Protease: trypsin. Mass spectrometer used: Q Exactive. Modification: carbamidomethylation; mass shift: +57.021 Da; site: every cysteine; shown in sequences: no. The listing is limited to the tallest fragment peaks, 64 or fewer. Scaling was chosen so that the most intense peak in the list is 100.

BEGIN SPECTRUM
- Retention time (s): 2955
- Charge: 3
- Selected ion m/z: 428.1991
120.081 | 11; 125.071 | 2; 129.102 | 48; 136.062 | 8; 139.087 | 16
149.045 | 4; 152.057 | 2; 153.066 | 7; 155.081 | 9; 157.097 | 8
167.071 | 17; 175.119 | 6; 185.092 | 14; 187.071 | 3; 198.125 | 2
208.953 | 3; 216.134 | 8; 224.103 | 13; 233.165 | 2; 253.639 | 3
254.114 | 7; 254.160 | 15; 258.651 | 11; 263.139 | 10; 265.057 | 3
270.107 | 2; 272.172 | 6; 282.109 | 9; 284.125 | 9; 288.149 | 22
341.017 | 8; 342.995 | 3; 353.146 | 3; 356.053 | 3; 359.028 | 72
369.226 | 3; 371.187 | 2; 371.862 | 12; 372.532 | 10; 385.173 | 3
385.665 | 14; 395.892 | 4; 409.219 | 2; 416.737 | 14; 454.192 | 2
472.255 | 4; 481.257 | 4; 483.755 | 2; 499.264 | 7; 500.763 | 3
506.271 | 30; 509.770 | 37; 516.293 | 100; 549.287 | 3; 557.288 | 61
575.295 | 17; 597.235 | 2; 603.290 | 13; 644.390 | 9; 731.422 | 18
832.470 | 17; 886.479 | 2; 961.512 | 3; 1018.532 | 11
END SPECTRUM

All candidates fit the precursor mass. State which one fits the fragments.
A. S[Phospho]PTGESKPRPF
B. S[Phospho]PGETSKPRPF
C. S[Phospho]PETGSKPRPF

B; S[Phospho]PGETSKPRPF. Matched b and y ions: 8 for A, 12 for B and 8 for C.

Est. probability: 99%
What each peak is: 263.139 (y2), 516.293 (y4), 258.651 (y4^2), 644.390 (y5), 731.422 (y6), 832.470 (y7), 416.737 (y7^2), 961.512 (y8), 481.257 (y8^2), 1018.532 (y9), 509.770 (y9^2), 372.532 (y10^3), 265.057 (b2), 499.264 (y4-NH3), 472.255 (y8-H2O^2), 500.763 (y9-H2O^2), 549.287 (y10-H2O^2), 224.103 (b3-H3PO4), 353.146 (b4-H3PO4), 454.192 (b5-H3PO4), 284.125 (PGE internal), 385.173 (PGET internal), 120.081 (imm(F))